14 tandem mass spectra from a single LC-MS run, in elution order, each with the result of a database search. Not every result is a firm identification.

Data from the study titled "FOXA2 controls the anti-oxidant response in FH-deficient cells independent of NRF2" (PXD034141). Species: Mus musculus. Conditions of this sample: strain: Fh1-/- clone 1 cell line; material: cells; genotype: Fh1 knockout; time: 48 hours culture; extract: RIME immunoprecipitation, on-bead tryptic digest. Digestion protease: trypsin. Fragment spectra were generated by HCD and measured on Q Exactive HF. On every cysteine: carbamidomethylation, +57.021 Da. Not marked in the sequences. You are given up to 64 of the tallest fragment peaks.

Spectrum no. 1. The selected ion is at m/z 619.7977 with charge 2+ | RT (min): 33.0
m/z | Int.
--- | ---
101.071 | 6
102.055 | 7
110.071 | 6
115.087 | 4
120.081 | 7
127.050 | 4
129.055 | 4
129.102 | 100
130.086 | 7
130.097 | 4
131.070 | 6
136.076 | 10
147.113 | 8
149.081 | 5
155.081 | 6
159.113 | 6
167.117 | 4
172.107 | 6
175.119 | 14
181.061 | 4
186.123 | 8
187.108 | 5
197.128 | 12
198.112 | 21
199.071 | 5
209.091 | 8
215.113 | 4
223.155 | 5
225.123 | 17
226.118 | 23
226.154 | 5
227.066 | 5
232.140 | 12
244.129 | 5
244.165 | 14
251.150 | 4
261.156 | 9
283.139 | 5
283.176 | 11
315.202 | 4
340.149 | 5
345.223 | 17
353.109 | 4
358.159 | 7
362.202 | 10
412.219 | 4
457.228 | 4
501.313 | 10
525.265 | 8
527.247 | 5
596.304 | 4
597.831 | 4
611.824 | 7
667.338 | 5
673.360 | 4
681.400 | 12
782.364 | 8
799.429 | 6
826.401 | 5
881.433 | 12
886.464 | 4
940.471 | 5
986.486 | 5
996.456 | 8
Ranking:
1. K[+114.0317]DVDAAYTNK (0.90)
Cleavages seen: 9 of 9 | Residues whose order the peaks leave open: none
Peak assignments:
ion	m/z
y1	147.113
y2	261.156
y3	362.202
y4	525.265
y5	596.304
y6	667.338
y7	782.364
y8	881.433
y9	996.456
b2	358.159
b3	457.228
y1-H2O	129.102
y1-NH3	130.086
y2-NH3	244.129
b2-H2O	340.149
imm. Y	136.076

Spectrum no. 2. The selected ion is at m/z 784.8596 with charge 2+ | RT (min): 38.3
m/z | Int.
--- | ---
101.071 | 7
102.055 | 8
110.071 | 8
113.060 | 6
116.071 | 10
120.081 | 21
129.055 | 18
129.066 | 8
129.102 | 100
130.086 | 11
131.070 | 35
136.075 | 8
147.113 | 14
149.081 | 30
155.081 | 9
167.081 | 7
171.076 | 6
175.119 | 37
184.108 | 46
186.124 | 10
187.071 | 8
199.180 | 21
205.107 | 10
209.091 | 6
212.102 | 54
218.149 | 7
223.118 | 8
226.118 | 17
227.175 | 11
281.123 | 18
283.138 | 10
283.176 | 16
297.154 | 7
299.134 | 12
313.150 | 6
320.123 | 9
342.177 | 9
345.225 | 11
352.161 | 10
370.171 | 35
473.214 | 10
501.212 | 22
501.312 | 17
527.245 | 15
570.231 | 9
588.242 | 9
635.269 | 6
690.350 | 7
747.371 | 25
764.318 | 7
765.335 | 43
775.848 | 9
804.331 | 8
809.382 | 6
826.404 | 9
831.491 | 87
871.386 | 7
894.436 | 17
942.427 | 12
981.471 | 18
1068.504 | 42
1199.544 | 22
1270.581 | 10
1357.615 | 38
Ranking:
1. QT[-18.0106]SAMSSFGGTGGGSVR (0.85)
2. something unlisted (0.15)
Cleavages seen: 9 of 16 | Residues whose order the peaks leave open: Q1-T2, G10-V16
Peak assignments:
ion	m/z
y1	175.119
y8	690.350
y9	747.371
y10	894.436
y11	981.471
y12	1068.504
y13	1199.544
y14	1270.581
y15	1357.615
b2	212.102
b3	299.134
b4	370.171
b5	501.212
b6	588.242
b3-H2O	281.123
b4-H2O	352.161
b6-H2O	570.231
b8-H2O	804.331
a1	101.071
a2	184.108
a4	342.177
a5	473.214
precursor-H2O++	775.848
int. T[-18.0106]S	171.076
imm. F	120.081

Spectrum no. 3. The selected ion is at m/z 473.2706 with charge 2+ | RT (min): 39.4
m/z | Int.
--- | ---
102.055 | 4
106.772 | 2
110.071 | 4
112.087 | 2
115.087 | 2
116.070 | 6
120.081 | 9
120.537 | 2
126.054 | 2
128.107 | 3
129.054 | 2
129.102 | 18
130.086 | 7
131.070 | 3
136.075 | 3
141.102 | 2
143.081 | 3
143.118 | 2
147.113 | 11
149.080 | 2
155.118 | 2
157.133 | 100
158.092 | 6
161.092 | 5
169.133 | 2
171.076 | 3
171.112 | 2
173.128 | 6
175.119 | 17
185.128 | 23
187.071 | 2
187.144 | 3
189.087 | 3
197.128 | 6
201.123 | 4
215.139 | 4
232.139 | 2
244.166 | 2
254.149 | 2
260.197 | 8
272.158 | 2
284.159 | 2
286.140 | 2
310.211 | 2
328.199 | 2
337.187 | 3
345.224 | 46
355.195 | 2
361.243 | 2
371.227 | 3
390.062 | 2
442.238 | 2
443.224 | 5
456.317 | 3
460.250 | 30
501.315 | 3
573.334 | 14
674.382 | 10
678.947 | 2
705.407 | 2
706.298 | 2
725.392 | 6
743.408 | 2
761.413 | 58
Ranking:
1. AISTLN[+0.9840]GLR (0.99)
Cleavages seen: 6 of 8 | Residues whose order the peaks leave open: A1-I2, G7-L8
Peak assignments:
ion	m/z
y1	175.119
y3	345.224
y4	460.250
y5	573.334
y6	674.382
y7	761.413
b2	185.128
b3	272.158
y1-NH3	158.092
y3-NH3	328.199
y4-H2O	442.238
y4-NH3	443.224
y7-H2O	743.408
b3-H2O	254.149
b4-H2O	355.195
a2	157.133
a3	244.166
int. GL-CO	143.118
int. ST-CO	161.092
int. ST-H2O	171.076
int. GL	171.112
int. IS-CO	173.128
int. TL-CO	187.144
int. ST	189.087
int. TL-H2O	197.128
int. IS	201.123
int. TL	215.139
int. LN[+0.9840]G	286.140
imm. R-NH3	112.087

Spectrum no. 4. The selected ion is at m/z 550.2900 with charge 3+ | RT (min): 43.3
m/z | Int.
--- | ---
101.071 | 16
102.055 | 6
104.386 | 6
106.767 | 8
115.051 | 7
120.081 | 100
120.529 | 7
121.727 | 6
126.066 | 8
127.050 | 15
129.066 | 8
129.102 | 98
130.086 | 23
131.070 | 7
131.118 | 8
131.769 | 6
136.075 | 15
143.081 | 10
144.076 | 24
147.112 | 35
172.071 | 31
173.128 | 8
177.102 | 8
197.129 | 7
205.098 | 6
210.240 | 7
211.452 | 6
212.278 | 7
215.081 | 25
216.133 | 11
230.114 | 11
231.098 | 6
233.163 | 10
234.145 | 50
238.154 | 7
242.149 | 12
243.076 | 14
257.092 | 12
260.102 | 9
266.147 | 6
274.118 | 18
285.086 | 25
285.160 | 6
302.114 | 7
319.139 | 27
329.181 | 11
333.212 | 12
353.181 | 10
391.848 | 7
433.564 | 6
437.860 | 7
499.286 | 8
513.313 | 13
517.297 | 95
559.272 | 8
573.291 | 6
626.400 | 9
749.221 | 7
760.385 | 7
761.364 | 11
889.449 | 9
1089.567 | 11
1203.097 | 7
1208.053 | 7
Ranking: unassigned

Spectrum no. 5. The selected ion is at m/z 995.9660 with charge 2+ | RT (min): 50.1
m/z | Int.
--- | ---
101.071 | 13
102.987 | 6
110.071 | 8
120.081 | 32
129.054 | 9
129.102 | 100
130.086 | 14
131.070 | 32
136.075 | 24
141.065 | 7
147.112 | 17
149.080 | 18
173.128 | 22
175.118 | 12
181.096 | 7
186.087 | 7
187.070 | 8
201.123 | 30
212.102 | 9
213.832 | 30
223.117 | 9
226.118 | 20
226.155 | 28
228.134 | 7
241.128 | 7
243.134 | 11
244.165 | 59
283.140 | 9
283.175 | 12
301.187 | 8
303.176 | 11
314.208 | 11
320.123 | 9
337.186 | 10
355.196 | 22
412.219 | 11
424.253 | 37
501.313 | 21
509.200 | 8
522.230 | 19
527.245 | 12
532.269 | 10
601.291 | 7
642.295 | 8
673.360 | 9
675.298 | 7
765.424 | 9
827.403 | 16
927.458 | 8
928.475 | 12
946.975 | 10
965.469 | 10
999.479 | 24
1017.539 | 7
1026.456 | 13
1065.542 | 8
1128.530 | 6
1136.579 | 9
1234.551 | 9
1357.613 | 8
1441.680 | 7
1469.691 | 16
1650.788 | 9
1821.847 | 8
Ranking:
1. SLLEGQEAHYNNLPT[+79.9663]PK (0.99)
Cleavages seen: 8 of 16 | Residues whose order the peaks leave open: S1-L2, E4-E7, A8-H9, N11-L13, P14-T15
Peak assignments:
ion	m/z
y1	147.112
y2	244.165
y4	522.230
y8	1026.456
y10	1234.551
b2	201.123
b3	314.208
b9	965.469
b10	1128.530
b13	1469.691
y1-H2O	129.102
y1-NH3	130.086
y2-H2O	226.155
y4-H3PO4	424.253
y7-H3PO4	765.424
y8-H3PO4	928.475
y9-H3PO4	1065.542
y10-H3PO4	1136.579
a2	173.128
precursor-H3PO4++	946.975
imm. Q	101.071
imm. H	110.071
imm. Y	136.075

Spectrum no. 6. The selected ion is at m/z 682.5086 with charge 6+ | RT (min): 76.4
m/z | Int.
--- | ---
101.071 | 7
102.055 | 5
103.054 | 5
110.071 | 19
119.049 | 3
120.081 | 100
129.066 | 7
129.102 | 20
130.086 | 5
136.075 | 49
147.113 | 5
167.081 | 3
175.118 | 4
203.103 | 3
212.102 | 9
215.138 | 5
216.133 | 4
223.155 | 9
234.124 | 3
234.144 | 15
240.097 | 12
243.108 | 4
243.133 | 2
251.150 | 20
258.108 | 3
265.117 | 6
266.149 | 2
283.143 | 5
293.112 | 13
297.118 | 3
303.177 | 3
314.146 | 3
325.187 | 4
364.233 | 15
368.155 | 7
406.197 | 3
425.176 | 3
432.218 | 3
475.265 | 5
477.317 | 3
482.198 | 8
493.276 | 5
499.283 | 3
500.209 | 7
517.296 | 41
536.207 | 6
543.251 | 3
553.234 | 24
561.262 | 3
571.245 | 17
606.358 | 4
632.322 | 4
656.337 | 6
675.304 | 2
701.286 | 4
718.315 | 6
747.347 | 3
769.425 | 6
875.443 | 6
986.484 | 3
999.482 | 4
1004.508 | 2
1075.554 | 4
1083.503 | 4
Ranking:
1. EQQNAFYEILHLPNLTEEQRN[+0.9840]GFIQSLKDDPSVSK isolated at M+1 (0.60)
2. EQQNAFYEILHLPN[+0.9840]LTEEQRNGFIQSLKDDPSVSK isolated at M+1 (0.10)
3. EQQNAFYEILHLPNLTEEQRNGFIQSLKDDPSVSK isolated at M+2 (0.10)
4. something unlisted (0.20)
Either deamidation, or the instrument picked a heavier isotope.
Peak assignments for the first candidate:
ion	m/z
y1	147.113
y2	234.144
y5	517.296
y6	632.322
y7	747.347
y8	875.443
y10	1075.554
b2	258.108
b4	500.209
b5	571.245
b6	718.315
y1-H2O	129.102
y1-NH3	130.086
y2-H2O	216.133
y5-H2O	499.283
b2-H2O	240.097
b3-H2O	368.155
b4-H2O	482.198
b5-H2O	553.234
b6-NH3	701.286
a1	102.055
a5	543.251
int. PN	212.102
int. LT	215.138
int. LH-CO	223.155
int. QN	243.108
int. EI	243.133
int. LH	251.150
int. YE-CO	265.117
int. YE	293.112
int. QNA	314.146
int. LPN	325.187
int. ILH	364.233
int. YEI	406.197
int. ILHL	477.317
int. EILH	493.276
imm. Q	101.071
imm. H	110.071
imm. F	120.081
imm. Y	136.075

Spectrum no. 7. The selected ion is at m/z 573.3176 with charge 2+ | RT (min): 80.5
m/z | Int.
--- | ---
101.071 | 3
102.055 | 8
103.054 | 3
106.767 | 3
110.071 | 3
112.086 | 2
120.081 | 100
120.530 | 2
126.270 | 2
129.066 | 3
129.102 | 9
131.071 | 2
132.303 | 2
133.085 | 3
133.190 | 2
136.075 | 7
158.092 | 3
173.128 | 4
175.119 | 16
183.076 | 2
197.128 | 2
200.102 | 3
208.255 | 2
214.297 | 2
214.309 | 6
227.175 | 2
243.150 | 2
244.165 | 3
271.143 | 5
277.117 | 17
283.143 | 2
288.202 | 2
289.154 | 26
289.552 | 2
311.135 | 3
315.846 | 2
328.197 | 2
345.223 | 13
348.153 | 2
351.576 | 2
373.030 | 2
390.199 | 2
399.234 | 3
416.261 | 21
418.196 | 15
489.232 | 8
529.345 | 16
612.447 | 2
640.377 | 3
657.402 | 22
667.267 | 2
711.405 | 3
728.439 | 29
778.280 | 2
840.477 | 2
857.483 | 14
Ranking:
1. [+27.9949]-IFEAQIAGLR (0.85)
2. something unlisted (0.15)
Cleavages seen: 8 of 9 | Residues whose order the peaks leave open: I1-F2
Peak assignments:
ion	m/z
y1	175.119
y2	288.202
y3	345.223
y4	416.261
y5	529.345
y6	657.402
y7	728.439
y8	857.483
b2	289.154
b3	418.196
b4	489.232
y1-NH3	158.092
y3-NH3	328.197
y4-NH3	399.234
y6-NH3	640.377
b2-H2O	271.143
a3	390.199
int. AG	129.066
int. AQ	200.102
int. FE	277.117
int. FEA	348.153
imm. Q	101.071
imm. E	102.055
imm. R-NH3	112.086
imm. F	120.081

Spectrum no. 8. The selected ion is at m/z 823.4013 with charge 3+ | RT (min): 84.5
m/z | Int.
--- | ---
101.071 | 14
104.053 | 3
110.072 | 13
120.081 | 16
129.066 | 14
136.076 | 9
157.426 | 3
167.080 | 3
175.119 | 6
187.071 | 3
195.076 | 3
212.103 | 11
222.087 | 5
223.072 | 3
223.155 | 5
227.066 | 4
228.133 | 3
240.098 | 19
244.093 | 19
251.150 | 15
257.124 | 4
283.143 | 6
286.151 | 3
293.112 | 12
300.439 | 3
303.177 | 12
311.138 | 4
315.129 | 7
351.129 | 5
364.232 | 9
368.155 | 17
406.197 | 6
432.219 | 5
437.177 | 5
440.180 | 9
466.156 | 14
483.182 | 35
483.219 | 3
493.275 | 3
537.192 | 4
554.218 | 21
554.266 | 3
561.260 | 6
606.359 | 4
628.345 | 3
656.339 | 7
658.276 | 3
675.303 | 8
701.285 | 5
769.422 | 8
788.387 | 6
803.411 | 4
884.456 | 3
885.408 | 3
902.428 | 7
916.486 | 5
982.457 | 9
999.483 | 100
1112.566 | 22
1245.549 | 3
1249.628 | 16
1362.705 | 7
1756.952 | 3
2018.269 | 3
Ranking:
1. EQQN[-17.0265]AFYEILHLPNLNEEQR (0.40)
2. EQQ[-17.0265]NAFYEILHLPNLNEEQR (0.20)
3. EQ[-17.0265]QNAFYEILHLPNLNEEQR (0.10)
4. something unlisted (0.30)
Positional isomers that this scan does not fully resolve.
Peak assignments for the first candidate:
ion	m/z
y1	175.119
y2	303.177
y3	432.219
y4	561.260
y5	675.303
y6	788.387
y7	902.428
y8	999.483
y9	1112.566
y10	1249.628
y11	1362.705
y14++	884.456
b4	483.182
b5	554.218
b6	701.285
y2-NH3	286.151
y5-NH3	658.276
y7-NH3	885.408
y8-NH3	982.457
b2-H2O	240.098
b3-H2O	368.155
b4-NH3	466.156
b5-NH3	537.192
int. PN	212.103
int. LH-CO	223.155
int. NL	228.133
int. NE	244.093
int. LH	251.150
int. QQ	257.124
int. FY-CO	283.143
int. YE	293.112
int. FY	311.138
int. ILH	364.232
int. YEI	406.197
int. FYE	440.180
int. EILH	493.275
imm. Q	101.071
imm. H	110.072
imm. F	120.081
imm. Y	136.076

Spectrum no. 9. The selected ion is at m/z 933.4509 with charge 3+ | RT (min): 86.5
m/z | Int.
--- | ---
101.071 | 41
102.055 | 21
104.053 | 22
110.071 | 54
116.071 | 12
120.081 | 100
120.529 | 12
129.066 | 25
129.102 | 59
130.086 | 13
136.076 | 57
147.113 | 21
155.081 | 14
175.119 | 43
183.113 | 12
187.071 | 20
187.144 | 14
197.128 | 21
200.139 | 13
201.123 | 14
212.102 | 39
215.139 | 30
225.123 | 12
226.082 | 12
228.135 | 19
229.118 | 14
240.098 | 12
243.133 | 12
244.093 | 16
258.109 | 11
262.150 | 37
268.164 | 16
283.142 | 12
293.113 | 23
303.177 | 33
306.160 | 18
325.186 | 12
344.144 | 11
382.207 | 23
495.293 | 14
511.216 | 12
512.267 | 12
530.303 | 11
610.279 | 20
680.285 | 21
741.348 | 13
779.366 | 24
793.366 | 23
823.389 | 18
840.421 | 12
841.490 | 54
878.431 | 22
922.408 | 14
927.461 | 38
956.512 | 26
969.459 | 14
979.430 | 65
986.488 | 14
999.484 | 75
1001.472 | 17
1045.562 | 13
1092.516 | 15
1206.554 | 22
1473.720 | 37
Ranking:
1. QLGN[+0.9840]NVNVEVDAAPGLNLGEIMNEMR (0.40)
2. QLGNN[+0.9840]VNVEVDAAPGLNLGEIMNEMR (0.30)
3. Q[+0.9840]LGNNVNVEVDAAPGLNLGEIMNEMR (0.10)
4. something unlisted (0.20)
Positional isomers that this scan does not fully resolve.
Peak assignments for the first candidate:
ion	m/z
y1	175.119
y2	306.160
y5	680.285
y6	793.366
y7	922.408
y8	979.430
y9	1092.516
y10	1206.554
y13	1473.720
b7	741.348
b8	840.421
b9	969.459
b2-NH3	225.123
b5-NH3	511.216
b6-NH3	610.279
b8-NH3	823.389
a1	101.071
precursor-H2O+++	927.461
int. DAA	258.109
int. PGL	268.164
int. EVD	344.144
int. PGLN	382.207
int. PGLNL	495.293
imm. E	102.055
imm. M	104.053

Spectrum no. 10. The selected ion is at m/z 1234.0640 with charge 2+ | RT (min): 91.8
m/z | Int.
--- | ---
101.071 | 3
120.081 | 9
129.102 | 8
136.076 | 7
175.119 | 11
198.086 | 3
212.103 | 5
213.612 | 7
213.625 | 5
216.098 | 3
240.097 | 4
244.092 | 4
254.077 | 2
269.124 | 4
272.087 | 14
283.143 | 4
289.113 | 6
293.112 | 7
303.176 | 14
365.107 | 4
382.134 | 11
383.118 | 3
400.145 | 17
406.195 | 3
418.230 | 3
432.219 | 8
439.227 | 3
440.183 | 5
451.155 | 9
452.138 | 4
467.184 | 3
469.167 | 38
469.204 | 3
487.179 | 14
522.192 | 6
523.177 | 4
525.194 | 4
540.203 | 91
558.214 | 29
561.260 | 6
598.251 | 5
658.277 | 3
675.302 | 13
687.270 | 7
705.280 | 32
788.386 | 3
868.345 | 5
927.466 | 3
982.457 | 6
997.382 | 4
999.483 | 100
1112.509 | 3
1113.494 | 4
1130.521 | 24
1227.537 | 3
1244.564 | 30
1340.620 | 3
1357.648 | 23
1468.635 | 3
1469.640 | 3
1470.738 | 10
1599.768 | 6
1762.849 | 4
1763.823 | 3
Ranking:
1. [+27.9949]-DQQSAFYEILNMPNLNEEQR (0.90)
Cleavages seen: 17 of 19 | Residues whose order the peaks leave open: D1-Q2, P13-N14
Peak assignments:
ion	m/z
y1	175.119
y2	303.176
y3	432.219
y4	561.260
y5	675.302
y6	788.386
y8	999.483
y9	1130.521
y10	1244.564
y11	1357.648
y12	1470.738
y13	1599.768
y14	1762.849
b2	272.087
b3	400.145
b4	487.179
b5	558.214
b6	705.280
b7	868.345
b8	997.382
b12	1468.635
y5-NH3	658.277
y8-NH3	982.457
y9-H2O	1112.509
y9-NH3	1113.494
y10-NH3	1227.537
y11-NH3	1340.620
b2-H2O	254.077
b3-H2O	382.134
b3-NH3	383.118
b4-H2O	469.167
b5-H2O	540.203
b6-H2O	687.270
a2	244.092
int. QS-H2O	198.086
int. PN	212.103
int. QS	216.098
int. YE	293.112
int. YEI	406.195
int. PNLN	439.227
int. FYE	440.183
int. SAFY	469.204
imm. Q	101.071
imm. F	120.081
imm. Y	136.076
b12 iso1	1469.640

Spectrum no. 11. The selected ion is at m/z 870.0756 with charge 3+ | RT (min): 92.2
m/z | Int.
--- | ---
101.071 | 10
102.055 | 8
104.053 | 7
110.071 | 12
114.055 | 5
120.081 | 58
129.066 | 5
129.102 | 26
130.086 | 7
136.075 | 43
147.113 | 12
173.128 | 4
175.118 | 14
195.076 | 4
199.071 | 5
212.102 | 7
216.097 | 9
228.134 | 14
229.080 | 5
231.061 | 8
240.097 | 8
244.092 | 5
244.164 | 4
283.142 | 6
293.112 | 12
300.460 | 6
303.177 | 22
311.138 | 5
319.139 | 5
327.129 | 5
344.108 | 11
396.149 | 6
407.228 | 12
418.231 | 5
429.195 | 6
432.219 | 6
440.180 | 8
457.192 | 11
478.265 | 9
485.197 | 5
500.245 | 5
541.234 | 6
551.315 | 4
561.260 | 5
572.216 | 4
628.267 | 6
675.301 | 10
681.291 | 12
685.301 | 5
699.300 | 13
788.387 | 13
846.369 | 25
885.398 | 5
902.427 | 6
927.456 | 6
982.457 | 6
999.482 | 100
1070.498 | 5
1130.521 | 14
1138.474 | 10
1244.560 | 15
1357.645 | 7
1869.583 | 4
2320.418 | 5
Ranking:
1. KEQQNAFYEILNMPNLNEEQR (0.90)
Cleavages seen: 11 of 20 | Residues whose order the peaks leave open: K1-I10
Peak assignments:
ion	m/z
y1	175.118
y2	303.177
y3	432.219
y4	561.260
y5	675.301
y6	788.387
y7	902.427
y8	999.482
y8++	500.245
y9	1130.521
y10	1244.560
y11	1357.645
y7-NH3	885.398
y8-NH3	982.457
int. PN	212.102
int. NE-CO	216.097
int. LN	228.134
int. NE	244.092
int. FY-CO	283.142
int. YE	293.112
int. FY	311.138
int. FYE	440.180
imm. Q	101.071
imm. E	102.055
imm. M	104.053
imm. F	120.081
imm. Y	136.075

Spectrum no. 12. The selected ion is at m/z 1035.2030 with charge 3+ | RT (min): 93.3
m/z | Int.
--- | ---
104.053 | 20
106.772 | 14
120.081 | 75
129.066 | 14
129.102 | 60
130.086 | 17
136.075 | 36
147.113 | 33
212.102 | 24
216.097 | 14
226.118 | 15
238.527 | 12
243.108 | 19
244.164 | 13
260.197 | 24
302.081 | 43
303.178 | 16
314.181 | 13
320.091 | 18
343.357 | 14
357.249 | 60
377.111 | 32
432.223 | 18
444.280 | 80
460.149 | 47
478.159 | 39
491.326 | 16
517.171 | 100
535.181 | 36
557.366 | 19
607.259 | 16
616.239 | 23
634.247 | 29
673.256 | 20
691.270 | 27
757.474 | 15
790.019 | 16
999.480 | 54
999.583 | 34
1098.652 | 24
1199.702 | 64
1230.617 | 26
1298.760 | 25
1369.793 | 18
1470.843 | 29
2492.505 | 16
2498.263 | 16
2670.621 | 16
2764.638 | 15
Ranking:
1. [+27.9949]-GSM[+15.9949]GTGVGLGGFGGAGVGGITAVTVNQSLLSPLK (0.90)
Cleavages seen: 18 of 33 | Residues whose order the peaks leave open: G1-M3, L9-I20, N26-Q27, S28-L29
Peak assignments:
ion	m/z
y1	147.113
y2	260.197
y3	357.249
y4	444.280
y5	557.366
y7	757.474
y9	999.583
y10	1098.652
y11	1199.702
y12	1298.760
y13	1369.793
y14	1470.843
b3	320.091
b4	377.111
b5	478.159
b6	535.181
b7	634.247
b8	691.270
y1-H2O	129.102
y1-NH3	130.086
b3-H2O	302.081
b5-H2O	460.149
b6-H2O	517.171
b7-H2O	616.239
b8-H2O	673.256
int. GA	129.066
int. QS	216.097
int. NQ	243.108
imm. M	104.053
imm. F	120.081

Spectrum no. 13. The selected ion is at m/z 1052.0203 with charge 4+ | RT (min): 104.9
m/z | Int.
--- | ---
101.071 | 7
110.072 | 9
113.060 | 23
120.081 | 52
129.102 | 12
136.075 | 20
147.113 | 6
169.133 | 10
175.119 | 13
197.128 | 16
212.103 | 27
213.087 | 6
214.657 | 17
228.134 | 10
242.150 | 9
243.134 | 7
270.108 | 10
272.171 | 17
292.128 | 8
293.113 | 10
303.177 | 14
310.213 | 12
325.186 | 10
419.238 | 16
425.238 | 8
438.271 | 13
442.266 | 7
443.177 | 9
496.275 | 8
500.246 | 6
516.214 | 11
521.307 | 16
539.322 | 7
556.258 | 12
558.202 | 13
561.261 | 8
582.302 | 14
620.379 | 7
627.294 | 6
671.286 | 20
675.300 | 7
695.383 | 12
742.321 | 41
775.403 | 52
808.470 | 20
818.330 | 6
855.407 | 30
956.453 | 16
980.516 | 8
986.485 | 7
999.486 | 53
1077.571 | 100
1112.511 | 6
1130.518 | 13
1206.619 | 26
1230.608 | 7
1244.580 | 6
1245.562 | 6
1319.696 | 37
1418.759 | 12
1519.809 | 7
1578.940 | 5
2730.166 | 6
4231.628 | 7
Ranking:
1. DPSEELALTSSPNFSQEDLGEPVLQTVLEPGDLLYFPR isolated at M+2 (0.75)
2. DPSEELALTSSPN[+0.9840]FSQEDLGEPVLQTVLEPGDLLYFPR isolated at M+1 (0.15)
Either deamidation, or the instrument picked a heavier isotope.
Peak assignments for the first candidate:
ion	m/z
y1	175.119
y2	272.171
y3	419.238
y4	582.302
y5	695.383
y6	808.470
y8	980.516
y9	1077.571
y10	1206.619
y11	1319.696
y12	1418.759
y13	1519.809
b2	213.087
b5	558.202
b6	671.286
b7	742.321
b8	855.407
b9	956.453
b11	1130.518
b11-H2O	1112.511
int. PV-CO	169.133
int. PV	197.128
int. PN	212.103
int. LQ	242.150
int. EL	243.134
int. PGD	270.108
int. PVL	310.213
int. PVLQ	438.271
int. VLQT	442.266
int. PSEE	443.177
int. PGDLL	496.275
int. PSEEL	556.258
int. PSEELA	627.294
imm. Q	101.071
imm. F	120.081
imm. Y	136.075

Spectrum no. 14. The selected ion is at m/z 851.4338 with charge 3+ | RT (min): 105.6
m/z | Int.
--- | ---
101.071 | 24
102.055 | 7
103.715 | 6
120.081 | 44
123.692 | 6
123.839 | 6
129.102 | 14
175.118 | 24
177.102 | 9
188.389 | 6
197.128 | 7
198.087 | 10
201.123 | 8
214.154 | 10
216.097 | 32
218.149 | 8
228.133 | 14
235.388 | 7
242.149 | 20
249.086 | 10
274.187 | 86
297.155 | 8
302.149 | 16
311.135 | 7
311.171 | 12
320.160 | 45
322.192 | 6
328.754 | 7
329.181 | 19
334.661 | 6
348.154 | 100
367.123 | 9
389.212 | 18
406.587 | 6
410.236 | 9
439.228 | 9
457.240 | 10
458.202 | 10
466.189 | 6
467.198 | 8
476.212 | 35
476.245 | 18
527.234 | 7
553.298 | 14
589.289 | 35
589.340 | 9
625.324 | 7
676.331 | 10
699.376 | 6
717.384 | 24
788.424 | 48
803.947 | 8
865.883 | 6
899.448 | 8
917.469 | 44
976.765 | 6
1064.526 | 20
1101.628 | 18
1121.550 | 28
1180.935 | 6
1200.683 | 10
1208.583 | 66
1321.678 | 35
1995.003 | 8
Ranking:
1. [+27.9949]-YGVQLSQIQSVISGFEAQLSDVR (0.90)
Cleavages seen: 16 of 22 | Residues whose order the peaks leave open: Y1-G2, Q7-I8, Q9-V11, F15-E16, Q18-L19
Peak assignments:
ion	m/z
y1	175.118
y2	274.187
y3	389.212
y4	476.245
y6	717.384
y7	788.424
y9	1064.526
y10	1121.550
y11	1208.583
y12	1321.678
b2	249.086
b3	348.154
b4	476.212
b5	589.289
b6	676.331
b8	917.469
y6-H2O	699.376
b4-H2O	458.202
b8-H2O	899.448
a3	320.160
int. SQ-H2O	198.087
int. LS	201.123
int. QL-CO	214.154
int. SQ	216.097
int. VQ	228.133
int. QL	242.149
int. QLS-H2O	311.171
int. QLS	329.181
int. QLSQ	457.240
imm. Q	101.071
imm. E	102.055
imm. F	120.081